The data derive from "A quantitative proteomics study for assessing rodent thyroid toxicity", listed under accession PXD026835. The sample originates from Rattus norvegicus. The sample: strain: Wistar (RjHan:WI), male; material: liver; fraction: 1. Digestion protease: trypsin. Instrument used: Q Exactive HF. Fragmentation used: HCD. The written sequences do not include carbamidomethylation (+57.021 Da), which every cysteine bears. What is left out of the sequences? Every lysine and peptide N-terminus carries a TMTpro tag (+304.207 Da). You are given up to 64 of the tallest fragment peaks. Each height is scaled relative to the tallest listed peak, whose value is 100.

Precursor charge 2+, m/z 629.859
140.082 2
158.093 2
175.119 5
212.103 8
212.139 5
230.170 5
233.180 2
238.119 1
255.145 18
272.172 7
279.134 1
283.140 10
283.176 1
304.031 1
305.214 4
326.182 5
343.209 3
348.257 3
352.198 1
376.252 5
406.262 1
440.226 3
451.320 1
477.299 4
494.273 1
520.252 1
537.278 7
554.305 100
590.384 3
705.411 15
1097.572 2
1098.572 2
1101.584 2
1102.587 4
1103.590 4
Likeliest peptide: ATLDPNAPR
Estimated confidence: near certain
Also possible: nothing close
Chemical formula: C48[13C]7H92N14[15N]2O17; Calculated monoisotopic mass: 1257.7002 Da; Bond coverage: 7 of 8; Precursor neutral mass: 1257.703 Da; Order taken from the database: P5-N6
Fragment assignments: 175.119 is y1+; 272.172 is y2+; 343.209 is y3+; 554.305 is y5+; 376.252 is b1+; 477.299 is b2+; 590.384 is b3+; 705.411 is b4+; 158.093 is y1-NH3+; 255.145 is y2-NH3+; 326.182 is y3-NH3+; 440.226 is y4-NH3+; 537.278 is y5-NH3+; 348.257 is a1+; 212.103 is int(PN); 283.140 is int(PNA); 305.214 is intact tag